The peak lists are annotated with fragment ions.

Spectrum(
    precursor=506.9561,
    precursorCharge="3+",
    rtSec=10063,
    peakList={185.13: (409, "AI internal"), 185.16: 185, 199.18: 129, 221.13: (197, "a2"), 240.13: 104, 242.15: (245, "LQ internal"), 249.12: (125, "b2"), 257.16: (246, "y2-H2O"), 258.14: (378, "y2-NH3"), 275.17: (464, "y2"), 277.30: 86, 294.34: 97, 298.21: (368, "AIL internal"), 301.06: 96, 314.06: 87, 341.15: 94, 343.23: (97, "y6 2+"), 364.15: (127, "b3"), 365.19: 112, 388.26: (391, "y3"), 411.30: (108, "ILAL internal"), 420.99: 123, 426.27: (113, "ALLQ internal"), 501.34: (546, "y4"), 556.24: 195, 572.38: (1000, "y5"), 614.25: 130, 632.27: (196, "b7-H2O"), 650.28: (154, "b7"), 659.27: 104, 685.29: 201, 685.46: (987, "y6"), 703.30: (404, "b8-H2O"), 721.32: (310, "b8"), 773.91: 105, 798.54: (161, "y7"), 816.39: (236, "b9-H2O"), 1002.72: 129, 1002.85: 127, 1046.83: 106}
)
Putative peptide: FTDAGTGAILALLQK (99%)
Modifications: none
Theoretical neutral mass: 1517.8453 Da
Precursor error: +0.7 ppm
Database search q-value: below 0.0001
Source protein: Anthranilate phosphoribosyltransferase (trpD, Q8KC17)
Position in protein: 33-47
Precursor neutral mass: 1517.846 Da
Order not fixed by the main ion series: F1-T2, A4-G7, Q14-K15

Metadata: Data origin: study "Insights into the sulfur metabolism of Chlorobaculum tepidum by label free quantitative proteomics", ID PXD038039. Organism of origin: Chlorobaculum tepidum TLS. Recorded for this sample: material: whole cell lysate; time: 40 hours post incubation. Proteins were cut into peptides with trypsin. For these spectra the fragmentation method was HCD.